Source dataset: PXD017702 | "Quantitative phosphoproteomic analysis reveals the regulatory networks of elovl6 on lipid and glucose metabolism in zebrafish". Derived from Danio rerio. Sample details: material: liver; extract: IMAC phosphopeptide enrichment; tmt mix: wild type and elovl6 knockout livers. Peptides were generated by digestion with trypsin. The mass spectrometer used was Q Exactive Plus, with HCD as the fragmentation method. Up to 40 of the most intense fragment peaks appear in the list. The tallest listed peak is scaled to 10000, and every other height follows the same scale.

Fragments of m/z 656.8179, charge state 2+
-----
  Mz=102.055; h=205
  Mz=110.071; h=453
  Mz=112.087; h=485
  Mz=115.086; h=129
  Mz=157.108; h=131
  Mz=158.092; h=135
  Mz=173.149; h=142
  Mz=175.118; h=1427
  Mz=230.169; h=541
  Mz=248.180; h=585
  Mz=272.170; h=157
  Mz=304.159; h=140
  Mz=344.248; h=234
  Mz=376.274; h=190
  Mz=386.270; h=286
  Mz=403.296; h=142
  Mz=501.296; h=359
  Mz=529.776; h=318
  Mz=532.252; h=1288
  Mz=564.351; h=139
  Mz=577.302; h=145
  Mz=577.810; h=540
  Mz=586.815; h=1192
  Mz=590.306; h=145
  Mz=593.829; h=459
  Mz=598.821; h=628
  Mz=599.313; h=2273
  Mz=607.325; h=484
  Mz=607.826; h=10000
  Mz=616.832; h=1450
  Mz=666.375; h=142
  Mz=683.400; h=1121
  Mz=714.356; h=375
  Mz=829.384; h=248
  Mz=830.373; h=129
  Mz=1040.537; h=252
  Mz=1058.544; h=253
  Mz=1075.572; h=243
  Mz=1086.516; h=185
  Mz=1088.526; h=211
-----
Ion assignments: 102.055 is imm. E, 112.087 is imm. R-17, 157.108 is y1-18, 158.092 is y1-17, 175.118 is y1, 230.169 is whole tag, 304.159 is y2, 386.270 is b1, 501.296 is b2, 532.252 is y4, 607.826 is prec-98^2, 683.400 is b4-98, 714.356 is y6-98, 829.384 is y7-98, 1040.537 is b7-98
Top candidate: (tmt)-RDLS(ph)PMER - 0.99
Modifications: a TMT 6/10/11-plex tag on the N-terminus and phosphorylation on S4
Elemental formula: C48[13C]4H91N15[15N]O19PS
Bonds covered: 5 of 7
Observed mass: 1311.621 Da
Residues whose order the peaks leave open: L3-S4, P5-M6